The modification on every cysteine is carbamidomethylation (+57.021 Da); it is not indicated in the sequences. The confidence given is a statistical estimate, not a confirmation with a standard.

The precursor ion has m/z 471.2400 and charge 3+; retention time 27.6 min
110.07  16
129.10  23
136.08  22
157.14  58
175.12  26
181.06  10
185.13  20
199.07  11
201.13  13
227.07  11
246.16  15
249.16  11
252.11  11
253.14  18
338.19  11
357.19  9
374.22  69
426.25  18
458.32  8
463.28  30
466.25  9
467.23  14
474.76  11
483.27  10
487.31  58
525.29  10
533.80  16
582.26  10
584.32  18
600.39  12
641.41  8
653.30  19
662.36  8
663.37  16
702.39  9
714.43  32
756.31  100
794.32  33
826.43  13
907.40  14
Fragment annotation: 110.07 -> Imm-H | 175.12 -> y1 | 227.07 -> b2-18 | 246.16 -> y2 | 252.11 -> internal NH | 357.19 -> y3-17 | 374.22 -> y3 | 426.25 -> y7^2 | 474.76 -> y8-17^2 | 483.27 -> y8^2 | 487.31 -> y4 | 525.29 -> y9-17^2 | 533.80 -> y9^2 | 584.32 -> y10^2 | 600.39 -> y5 | 714.43 -> y6 | 794.32 -> b7-18 | 907.40 -> b8-18
Best match: EDTTNHNILQAR
ID confidence: 99%
Elemental formula: C57H94N20O22; Mass error: +9.2 ppm; Share of listed intensity explained: 47%; Protein match: Zona pellucida-binding protein 2 (ZPBP2, Q6X784); Location: 227-238; Taxon: Homo sapiens; Observed mass: 1410.698 Da; Stretches of unproven order: E1-D2

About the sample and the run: The biological source of the sample is Homo sapiens. Fragmentation = HCD.